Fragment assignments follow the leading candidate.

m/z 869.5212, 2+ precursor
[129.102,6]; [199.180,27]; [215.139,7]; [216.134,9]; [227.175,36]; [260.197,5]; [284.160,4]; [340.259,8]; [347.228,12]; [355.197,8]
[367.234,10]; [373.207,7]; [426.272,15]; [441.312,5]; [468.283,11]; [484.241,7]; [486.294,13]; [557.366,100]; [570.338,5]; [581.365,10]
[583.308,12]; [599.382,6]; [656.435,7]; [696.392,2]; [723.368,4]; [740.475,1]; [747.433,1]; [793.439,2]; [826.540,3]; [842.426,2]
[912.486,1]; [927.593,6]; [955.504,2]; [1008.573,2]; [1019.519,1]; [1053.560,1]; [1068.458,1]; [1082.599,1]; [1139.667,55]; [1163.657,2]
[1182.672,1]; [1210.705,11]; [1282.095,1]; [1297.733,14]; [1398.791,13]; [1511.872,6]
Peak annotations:
ion	m/z
y5	557.366
y11	1139.667
b2	227.175
a2	199.180
int. PLSK	426.272
y13	1297.733
y14	1398.791
int. PDTGLV	583.308
y3	347.228
y12	1210.705
b6-18	581.365
int. GLVP	367.234
int. SK	216.134
b3	340.259
int. LTSA	373.207
y6	656.435
int. LT	215.139
int. PDTGL	484.241
y9	927.593
b6	599.382
y15	1511.872
y11(2+)	570.338
b4	441.312
y2	260.197
y8	826.540
b12-18	1163.657
b8-18	793.439
y15-18(2+)	747.433
b11	1082.599
Top hit: LILTSAPDTGLVPLSKL, 0.99
PTMs: none; Chemical formula: C80H140N18O24; Monoisotopic mass: 1737.0288 Da; Mass error: -0.5 ppm; Explained intensity: 87%; Backbone bonds with an ion: 11 of 16; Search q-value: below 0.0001; Protein: Isochorismatase domain-containing protein 1 (marb-1, Q20062); Position in protein: 183-199; Organism: Caenorhabditis elegans; Neutral mass: 1737.028 Da

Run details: The biological material was derived from Caenorhabditis elegans. Recorded for this sample: material: whole worms; extract: tryptic digest of worm lysate. Proteolysis was carried out with trypsin. Mass spectrometer: Q Exactive.